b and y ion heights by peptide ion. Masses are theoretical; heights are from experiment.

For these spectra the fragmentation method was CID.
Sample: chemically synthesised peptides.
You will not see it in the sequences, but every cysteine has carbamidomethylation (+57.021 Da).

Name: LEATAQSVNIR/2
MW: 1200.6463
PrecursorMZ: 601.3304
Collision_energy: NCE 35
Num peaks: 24
175.119 4 y1
243.134 39 b2
288.203 12 y2
314.171 23 b3
358.706 2 y6++
394.225 4 y7++
402.246 53 y3
415.219 16 b4
444.749 4 y8++
480.267 34 y9++
486.256 30 b5
501.314 32 y4
544.788 20 y10++
588.346 60 y5
614.314 16 b6
701.346 11 b7
716.405 100 y6
787.442 73 y7
800.415 15 b8
888.490 52 y8
914.458 7 b9
959.527 83 y9
1027.542 13 b10
1088.569 2 y10

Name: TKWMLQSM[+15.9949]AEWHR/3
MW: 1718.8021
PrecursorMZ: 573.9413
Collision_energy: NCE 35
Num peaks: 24
175.119 2 y1
230.150 7 b2
312.178 3 y2
314.154 2 y4++
416.229 5 b3
423.190 2 y6++
466.706 8 y7++
498.257 8 y3
511.744 2 b8++
530.735 4 y8++
547.270 6 b4
587.277 9 y9++
627.300 4 y4
652.797 17 y10++
660.354 4 b5
698.337 6 y5
704.823 1 b11++
745.837 100 y11++
773.352 4 b12++
788.412 2 b6
809.885 2 y12++
845.372 1 y6
932.404 4 y7
1060.463 1 y8

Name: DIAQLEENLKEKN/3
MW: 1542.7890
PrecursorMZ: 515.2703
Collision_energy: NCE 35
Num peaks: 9
229.118 14 b2
300.155 4 b3
428.214 4 b4
437.735 3 y7++
502.256 14 y8++
541.298 3 b5
558.798 18 y9++
622.828 15 y10++
658.346 100 y11++

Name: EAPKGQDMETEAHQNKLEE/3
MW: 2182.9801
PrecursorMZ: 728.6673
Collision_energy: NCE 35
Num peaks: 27
277.103 6 y2
390.187 6 y3
449.225 18 y7++
484.743 30 y8++
518.282 6 y4
544.240 3 b10++
599.789 21 y10++
632.325 15 y5
644.280 3 b12++
664.310 21 y11++
712.809 12 b13++
760.384 12 y6
776.838 6 b14++
787.344 15 y13++
833.860 24 b15++
851.373 3 y14++
879.884 100 y15++
897.442 36 y7
943.931 21 y16++
954.449 36 b17++
968.480 18 y8
986.425 6 b9
992.457 36 y17++
1018.971 15 b18++
1087.472 6 b10
1198.570 9 y10
1287.552 3 b12

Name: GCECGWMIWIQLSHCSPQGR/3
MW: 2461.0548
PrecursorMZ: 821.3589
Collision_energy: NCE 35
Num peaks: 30
347.102 5 b3
421.190 4 y7++
457.252 3 y4
464.706 1 y8++
507.133 5 b4
521.248 2 y9++
544.284 3 y5
564.154 2 b5
585.278 6 y10++
641.820 9 y11++
704.314 4 y6
734.859 37 y12++
750.233 13 b6
791.401 29 y13++
841.373 1 y7
856.922 59 y14++
879.881 1 b14++
881.274 5 b7
928.405 2 y8
949.961 28 y15++
978.472 62 y16++
994.358 7 b8
1003.412 1 b16++
1051.939 1 b17++
1058.487 88 y17++
1123.009 100 y18++
1144.479 2 b19++
1169.548 2 y10
1180.437 2 b9
1293.521 2 b10

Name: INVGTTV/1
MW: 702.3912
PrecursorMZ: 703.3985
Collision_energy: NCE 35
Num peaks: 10
219.134 2 y2
228.134 8 b2
320.182 3 y3
327.203 13 b3
377.203 5 y4
384.224 9 b4
476.271 100 y5
485.272 47 b5
586.320 60 b6
590.314 13 y6

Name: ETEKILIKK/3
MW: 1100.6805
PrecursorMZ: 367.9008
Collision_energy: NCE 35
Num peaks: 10
147.113 29 y1
251.192 14 y4++
307.734 71 y5++
357.705 86 b6++
388.292 71 y3
414.247 86 b7++
478.295 100 b8++
486.826 71 y8++
488.235 29 b4
501.376 29 y4

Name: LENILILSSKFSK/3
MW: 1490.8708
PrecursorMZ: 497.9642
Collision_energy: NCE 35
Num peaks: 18
243.134 13 b2
342.190 3 y6++
357.177 3 b3
381.213 2 y3
398.732 4 y7++
455.274 3 y8++
470.261 7 b4
511.816 10 y9++
568.358 8 y10++
583.345 2 b5
596.340 2 y5
625.379 100 y11++
629.874 2 b11++
683.372 5 y6
689.901 17 y12++
696.429 3 b6
796.456 4 y7
909.540 1 y8

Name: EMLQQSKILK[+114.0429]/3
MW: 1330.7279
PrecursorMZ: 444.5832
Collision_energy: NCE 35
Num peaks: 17
187.624 9 y2++
244.166 12 y3++
261.090 96 b2
308.213 7 y4++
351.729 19 y5++
374.174 100 b3
415.758 48 y6++
423.213 9 b7++
479.755 39 b8++
487.324 18 y3
536.330 40 y8++
601.850 3 y9++
615.419 2 y4
630.292 1 b5
702.451 2 y5
830.509 1 y6
845.419 1 b7